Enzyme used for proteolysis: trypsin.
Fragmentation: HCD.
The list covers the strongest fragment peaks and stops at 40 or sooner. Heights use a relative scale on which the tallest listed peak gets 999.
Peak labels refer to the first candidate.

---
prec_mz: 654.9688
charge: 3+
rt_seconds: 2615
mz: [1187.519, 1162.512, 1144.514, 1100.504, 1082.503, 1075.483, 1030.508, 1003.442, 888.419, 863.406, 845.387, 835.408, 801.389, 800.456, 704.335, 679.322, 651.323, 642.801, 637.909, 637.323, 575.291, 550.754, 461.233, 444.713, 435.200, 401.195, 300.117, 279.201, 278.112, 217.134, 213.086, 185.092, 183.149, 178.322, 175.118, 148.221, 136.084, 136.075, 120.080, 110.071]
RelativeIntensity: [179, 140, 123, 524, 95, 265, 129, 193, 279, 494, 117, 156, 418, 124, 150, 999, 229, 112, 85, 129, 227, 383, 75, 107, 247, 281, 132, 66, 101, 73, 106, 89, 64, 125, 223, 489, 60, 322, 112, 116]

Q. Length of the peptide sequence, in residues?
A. Its length is 17 residues.

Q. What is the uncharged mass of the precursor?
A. Evaluating 3 × (m/z − 1.00728) gives 1961.885 Da.

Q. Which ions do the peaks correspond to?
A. y1 +R = 175.118, y5 = 575.291, y6 +E = 704.335, y7 +P = 801.389, y7 2+ = 401.195, y8 +S = 888.419, y8 2+ = 444.713, y9 +D = 1003.442, y10 +P = 1100.504, y10 2+ = 550.754, y11 +S = 1187.519, y12 2+ +P = 642.801, b3 +RDY = 435.200, b5 +PF = 679.322, b7 +PS = 863.406, b9 +PD = 1075.483, b10 +S = 1162.512, y10-H2O = 1082.503, b7-H2O = 845.387, b10-H2O = 1144.514, a5 = 651.323, a7 = 835.408, int(PS) = 185.092, int(PD) = 213.086, int(SPD) = 300.117, imm F = 120.080, imm Y = 136.075

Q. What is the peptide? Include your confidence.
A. RDYPFPSPDSPENATNR
Certainty: 99%